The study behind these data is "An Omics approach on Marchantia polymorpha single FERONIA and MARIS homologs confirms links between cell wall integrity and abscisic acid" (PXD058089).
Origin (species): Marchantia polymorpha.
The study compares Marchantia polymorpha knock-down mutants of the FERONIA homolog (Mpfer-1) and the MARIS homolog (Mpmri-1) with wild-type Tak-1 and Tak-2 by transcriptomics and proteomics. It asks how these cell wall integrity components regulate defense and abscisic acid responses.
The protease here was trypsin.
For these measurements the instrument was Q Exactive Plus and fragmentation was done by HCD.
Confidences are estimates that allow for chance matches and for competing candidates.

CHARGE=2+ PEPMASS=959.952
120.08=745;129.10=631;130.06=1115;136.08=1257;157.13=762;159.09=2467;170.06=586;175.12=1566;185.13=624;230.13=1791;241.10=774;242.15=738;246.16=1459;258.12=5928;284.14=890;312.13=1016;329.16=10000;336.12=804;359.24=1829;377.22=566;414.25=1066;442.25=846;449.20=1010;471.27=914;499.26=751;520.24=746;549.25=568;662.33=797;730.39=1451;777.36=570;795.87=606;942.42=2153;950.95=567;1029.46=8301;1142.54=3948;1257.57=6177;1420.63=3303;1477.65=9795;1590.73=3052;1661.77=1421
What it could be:
1. WAALGYDISD[Dehydrated]DQQDIAR 45%
2. WAALGYDISDD[Dehydrated]QQDIAR 45%
Measured neutral mass: 1917.889 Da
Fragment ions for the leading candidate: imm. Y 136.08, int AL-CO 157.13, imm. W 159.09, y1 175.12, int AL 185.13, a2 230.13, int ALG 242.15, y2 246.16, b2 258.12, b3 329.16, int GYD 336.12, y3 359.24, a4 414.25, b4 442.25, int LGYD 449.20, a5 471.27, b5 499.26, b6 662.33, y6 730.39, b7 777.36, y14++ 795.87, y8 942.42, precursor-H2O++ 950.95, y9 1029.46, y10 1142.54, y11 1257.57, y12 1420.63, y13 1477.65, y14 1590.73, y15 1661.77